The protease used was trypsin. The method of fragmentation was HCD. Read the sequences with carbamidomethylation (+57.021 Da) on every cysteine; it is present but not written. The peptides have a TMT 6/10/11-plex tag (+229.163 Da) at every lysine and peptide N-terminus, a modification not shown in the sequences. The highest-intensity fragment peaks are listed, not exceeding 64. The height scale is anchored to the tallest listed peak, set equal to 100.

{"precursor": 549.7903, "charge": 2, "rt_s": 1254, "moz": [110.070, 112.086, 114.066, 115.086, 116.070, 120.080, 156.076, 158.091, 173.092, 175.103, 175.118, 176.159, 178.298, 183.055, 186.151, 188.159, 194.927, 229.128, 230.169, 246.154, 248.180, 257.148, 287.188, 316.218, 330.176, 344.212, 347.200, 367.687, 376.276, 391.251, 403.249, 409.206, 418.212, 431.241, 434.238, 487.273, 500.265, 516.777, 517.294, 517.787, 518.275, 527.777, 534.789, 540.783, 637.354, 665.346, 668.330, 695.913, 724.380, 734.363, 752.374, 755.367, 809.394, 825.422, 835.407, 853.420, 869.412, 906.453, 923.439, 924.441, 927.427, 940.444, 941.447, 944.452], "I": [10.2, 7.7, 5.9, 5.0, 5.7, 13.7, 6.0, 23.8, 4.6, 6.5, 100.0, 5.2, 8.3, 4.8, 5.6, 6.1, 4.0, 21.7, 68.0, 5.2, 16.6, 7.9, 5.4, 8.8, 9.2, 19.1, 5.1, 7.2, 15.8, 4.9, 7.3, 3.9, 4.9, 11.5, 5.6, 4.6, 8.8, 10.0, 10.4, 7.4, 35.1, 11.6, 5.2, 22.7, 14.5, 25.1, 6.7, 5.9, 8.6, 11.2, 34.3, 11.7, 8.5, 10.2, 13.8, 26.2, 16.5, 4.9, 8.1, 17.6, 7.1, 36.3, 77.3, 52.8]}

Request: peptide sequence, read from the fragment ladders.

The precursor is at m/z 549.7903, its charge is 2+, and its neutral mass is 1097.566 Da.

y fragments, read from the C-terminus, starting with one water and one proton (19.018):
y1 175.118: +156.100 = R
y2 246.154: +71.036 = A
y3 347.200: +101.046 = T
y4 434.238: +87.038 = S
y6 668.330: +234.092 = possibly A + Y, or F + S, or H + P (order not shown)
y7 755.367: +87.037 = S
MH+ - last y ion: 343.21 = N with the terminal +229.16

From a start of one proton (1.007), the b ions read from the N-terminal end:
b1 344.212: +343.205 = N with the terminal +229.16
b2 431.241: +87.029 = S
b3 518.275: +87.034 = S
b4 665.346: +147.071 = F
b5 752.374: +87.028 = S
b6 853.420: +101.046 = T
b7 924.441: +71.021 = A
Interval from the last b ion to the full peptide (MH+ less H2O): 156.12 = R

Result: NSSFSTAR, 1097.567 Da (calculated).

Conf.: 99%
Labelled peaks: 175.118: y1+, 246.154: y2+, 347.200: y3+, 434.238: y4+, 668.330: y6+, 755.367: y7+, 344.212: b1+, 431.241: b2+, 518.275: b3+, 665.346: b4+, 752.374: b5+, 853.420: b6+, 924.441: b7+, 158.091: y1-NH3+, 229.128: y2-NH3+, 330.176: y3-NH3+, 500.265: b3-H2O+, 734.363: b5-H2O+, 835.407: b6-H2O+, 906.453: b7-H2O+, 316.218: a1+, 403.249: a2+, 724.380: a5+, 825.422: a6+, 540.783: prec-H2O++, 173.092: internal TA, 112.086: Imm-R-NH3, 120.080: Imm-F, 230.169: whole tag